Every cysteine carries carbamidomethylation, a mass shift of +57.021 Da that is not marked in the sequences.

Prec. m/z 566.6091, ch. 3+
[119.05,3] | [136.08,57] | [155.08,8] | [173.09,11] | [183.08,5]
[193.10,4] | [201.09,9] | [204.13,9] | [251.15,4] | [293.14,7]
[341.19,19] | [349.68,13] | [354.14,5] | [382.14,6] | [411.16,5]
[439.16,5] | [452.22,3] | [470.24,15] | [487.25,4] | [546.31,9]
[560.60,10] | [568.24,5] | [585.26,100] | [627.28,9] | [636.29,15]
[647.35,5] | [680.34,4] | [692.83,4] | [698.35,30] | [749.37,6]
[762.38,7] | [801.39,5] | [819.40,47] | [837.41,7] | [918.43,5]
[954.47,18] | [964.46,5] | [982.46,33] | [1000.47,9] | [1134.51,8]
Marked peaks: 204.13 y2 +GK; 341.19 y3 +H; 470.24 y4 +E; 585.26 y5 +N(+0.98); 293.14 y5++; 698.35 y6 +I; 349.68 y6++; 918.43 y8 +GY; 1134.51 y10 +TD; 636.29 y11++ +H; 692.83 y12++ +L; 749.37 y13++ +L; 201.09 b2 +EA; 837.41 b8; 1000.47 b9 +Y; 452.22 y4-H2O; 568.24 y5-NH3; 680.34 y6-H2O; 627.28 y11-H2O++; 183.08 b2-H2O; 546.31 b5-H2O; 647.35 b6-H2O; 762.38 b7-H2O; 819.40 b8-H2O; 982.46 b9-H2O; 173.09 a2; 560.60 precursor-H2O+++; 251.15 LH internal; 354.14 HTD internal; 382.14 N(+0.98)EH internal; 411.16 HTDG internal; 439.16 N(+0.98)EHG internal; 136.08 immonium Y
Best match: EALLHTDGYIN(+0.98)EHGK (99%)
PTMs: deamidation on N11
Molecular formula: C74H112N20O26
Calculated mass: 1696.8057 Da
Cleavages seen: 11 of 14
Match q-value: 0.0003
Protein match: 5'-3' exoribonuclease 1 (XRN1, P22147)
Residues: 315-329
Organism: Saccharomyces cerevisiae
Precursor neutral mass: 1696.805 Da
Order not fixed by the main ion series: E1-A2, T6-D7, G14-K15

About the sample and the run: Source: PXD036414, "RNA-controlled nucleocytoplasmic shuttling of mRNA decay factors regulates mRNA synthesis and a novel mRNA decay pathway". The sample under study is from Saccharomyces cerevisiae. Recorded for this sample: treatment: anti-FLAG pull-down (bait Xrn1-FLAG); extract: SDS-PAGE in-gel tryptic digest. Enzymatic digestion was performed using trypsin. Acquired on Q Exactive with HCD.